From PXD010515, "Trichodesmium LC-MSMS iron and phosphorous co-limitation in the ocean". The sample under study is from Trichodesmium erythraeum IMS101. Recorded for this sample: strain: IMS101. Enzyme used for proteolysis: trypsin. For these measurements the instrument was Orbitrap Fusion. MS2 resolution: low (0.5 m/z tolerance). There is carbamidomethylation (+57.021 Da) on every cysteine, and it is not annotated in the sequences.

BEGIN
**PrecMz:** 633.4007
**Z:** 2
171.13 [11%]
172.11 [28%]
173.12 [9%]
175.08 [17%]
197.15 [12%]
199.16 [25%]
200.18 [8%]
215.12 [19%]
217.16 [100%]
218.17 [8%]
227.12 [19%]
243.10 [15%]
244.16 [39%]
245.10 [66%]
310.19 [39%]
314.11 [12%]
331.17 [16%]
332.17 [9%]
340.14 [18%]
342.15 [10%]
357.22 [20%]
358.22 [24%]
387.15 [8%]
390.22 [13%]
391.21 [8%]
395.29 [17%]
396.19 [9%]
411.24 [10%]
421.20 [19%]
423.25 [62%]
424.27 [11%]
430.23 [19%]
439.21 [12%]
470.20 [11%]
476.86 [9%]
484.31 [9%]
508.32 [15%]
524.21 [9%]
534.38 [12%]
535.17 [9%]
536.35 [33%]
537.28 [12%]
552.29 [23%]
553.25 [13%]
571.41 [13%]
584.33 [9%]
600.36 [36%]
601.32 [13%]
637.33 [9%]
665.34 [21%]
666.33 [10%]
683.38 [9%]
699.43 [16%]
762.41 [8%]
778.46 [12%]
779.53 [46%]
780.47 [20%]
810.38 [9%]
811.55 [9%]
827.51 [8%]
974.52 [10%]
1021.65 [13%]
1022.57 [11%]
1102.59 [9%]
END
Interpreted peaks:
y2 244.16
y3 357.22
y7 779.53
y7++ 390.22
y9 1021.65
b2 245.10
b3 358.22
b5 584.33
b6 683.38
b6-H2O 665.34
b7-H2O 778.46
a2 217.16
b2-H2O or y2-NH3 227.12
b3-H2O or y3-NH3 340.14
y4 or b4-NH3 470.20
b6-H2O M+1 666.33
y7 M+1 780.47
Sequence: MLLEPVLLLPK
P(correct): 99%
Formula: C61H108N12O14S | Calculated mass: 1264.7829 Da | Precursor error: +3.1 ppm | Explained intensity: 39% | Bonds covered: 7 of 10 | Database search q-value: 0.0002 | Source protein: Peptidase S8 and S53, subtilisin, kexin, sedolisin (Tery_4393, Q10WJ3) | Species: Trichodesmium erythraeum | Residues the ladder does not order: M1-L2, P10-K11